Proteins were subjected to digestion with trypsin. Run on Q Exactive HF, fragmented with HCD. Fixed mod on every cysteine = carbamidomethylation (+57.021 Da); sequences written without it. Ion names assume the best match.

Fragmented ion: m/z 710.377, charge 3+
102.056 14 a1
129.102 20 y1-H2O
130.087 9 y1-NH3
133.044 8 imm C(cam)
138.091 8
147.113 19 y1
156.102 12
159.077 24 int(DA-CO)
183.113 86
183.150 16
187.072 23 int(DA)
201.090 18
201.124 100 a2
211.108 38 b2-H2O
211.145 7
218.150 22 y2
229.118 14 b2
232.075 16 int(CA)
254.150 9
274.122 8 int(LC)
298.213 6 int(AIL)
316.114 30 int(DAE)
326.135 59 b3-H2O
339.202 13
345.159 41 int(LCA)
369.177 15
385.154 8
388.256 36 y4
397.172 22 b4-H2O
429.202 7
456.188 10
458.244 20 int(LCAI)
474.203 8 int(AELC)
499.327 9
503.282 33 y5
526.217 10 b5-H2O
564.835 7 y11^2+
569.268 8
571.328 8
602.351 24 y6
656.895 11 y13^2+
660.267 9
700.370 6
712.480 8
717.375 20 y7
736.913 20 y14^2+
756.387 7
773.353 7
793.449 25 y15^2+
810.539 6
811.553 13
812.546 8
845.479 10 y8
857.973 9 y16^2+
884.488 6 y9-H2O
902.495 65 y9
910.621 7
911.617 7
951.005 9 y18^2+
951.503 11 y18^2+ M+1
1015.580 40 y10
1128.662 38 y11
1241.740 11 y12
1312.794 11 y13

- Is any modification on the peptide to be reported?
  No modifications to list.

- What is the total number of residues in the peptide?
  20 residues.

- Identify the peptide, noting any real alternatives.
  * EVDAELCAILLGKDVDGLAK	99%

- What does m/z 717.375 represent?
  m/z 717.375 is identified as y7, representing the last 7 residues (DVDGLAK), charge 1+.

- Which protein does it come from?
  Alpha-subunit of electron transfer flavoprotein (etfA1, Q188I8), residues 41 to 60.

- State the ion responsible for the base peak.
  m/z 201.124: a2, the first 2 residues (EV), charge 1+, minus CO.

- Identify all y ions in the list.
  y1, y2, y4, y5, y6, y7, y8, y9, y10, y11, y12, y13, y14, y15, y16 and y18.